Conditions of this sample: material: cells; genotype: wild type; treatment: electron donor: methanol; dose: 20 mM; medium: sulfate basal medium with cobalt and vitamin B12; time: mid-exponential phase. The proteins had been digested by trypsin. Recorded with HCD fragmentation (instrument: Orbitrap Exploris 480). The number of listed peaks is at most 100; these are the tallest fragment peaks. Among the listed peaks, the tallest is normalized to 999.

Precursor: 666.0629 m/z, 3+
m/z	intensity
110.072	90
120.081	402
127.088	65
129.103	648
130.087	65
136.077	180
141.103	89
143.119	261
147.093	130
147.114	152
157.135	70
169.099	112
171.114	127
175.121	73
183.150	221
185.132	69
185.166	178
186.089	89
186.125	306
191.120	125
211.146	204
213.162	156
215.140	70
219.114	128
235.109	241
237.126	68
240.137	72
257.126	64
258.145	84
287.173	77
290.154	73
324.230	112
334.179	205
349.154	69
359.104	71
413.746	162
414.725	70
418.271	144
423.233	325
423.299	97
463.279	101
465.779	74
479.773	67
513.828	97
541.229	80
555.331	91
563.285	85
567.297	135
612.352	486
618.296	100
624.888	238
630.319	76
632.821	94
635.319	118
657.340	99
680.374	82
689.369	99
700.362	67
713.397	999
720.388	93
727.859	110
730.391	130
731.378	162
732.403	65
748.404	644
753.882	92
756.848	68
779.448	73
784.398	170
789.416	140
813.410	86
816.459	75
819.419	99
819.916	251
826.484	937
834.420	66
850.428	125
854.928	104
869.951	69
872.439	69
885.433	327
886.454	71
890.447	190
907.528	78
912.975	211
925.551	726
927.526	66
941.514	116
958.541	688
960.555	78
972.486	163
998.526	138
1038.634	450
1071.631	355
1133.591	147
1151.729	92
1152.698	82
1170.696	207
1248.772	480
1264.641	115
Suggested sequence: GKTYANIPIIVITGHTGLK (99%)
Elemental formula: C92H154N24O25
Calculated monoisotopic mass: 1995.1517 Da
Observed mass: 1995.167 Da
Residues whose order the peaks leave open: G1-K2, Y4-N6, T16-L18
Annotated peaks: 713.40 = y7; 826.48 = y8; 925.55 = y9; 958.54 = b9; 129.10 = y1-H2O; 748.40 = b7; 612.35 = y6; 1248.77 = y12; 1038.63 = y10; 1071.63 = b10; 423.23 = b8^2; 186.13 = b2; 143.12 = int GL-CO; 235.11 = int YA; 624.89 = y12^2; 183.15 = int IP-CO; 1170.70 = b11; 211.15 = int IP; 136.08 = Imm-Y; 185.17 = int IV-CO; 731.38 = b7-NH3; 413.75 = y8^2; 213.16 = int IV; 147.11 = y1; 418.27 = y4; 730.39 = b7-H2O; 171.11 = int GL; 635.32 = b6; 941.51 = b9-NH3; 324.23 = int IPI; 169.10 = b2-NH3; 463.28 = y9^2; 618.30 = b6-NH3; 423.30 = int PIIV; 1151.73 = y11; 555.33 = y5; 110.07 = Imm-H; 186.09 = int AN; 1152.70 = b11-H2O; 287.17 = b3; 215.14 = int IT; 414.73 = b8-NH3^2; 349.15 = int YAN; 479.77 = b9^2; 130.09 = y1-NH3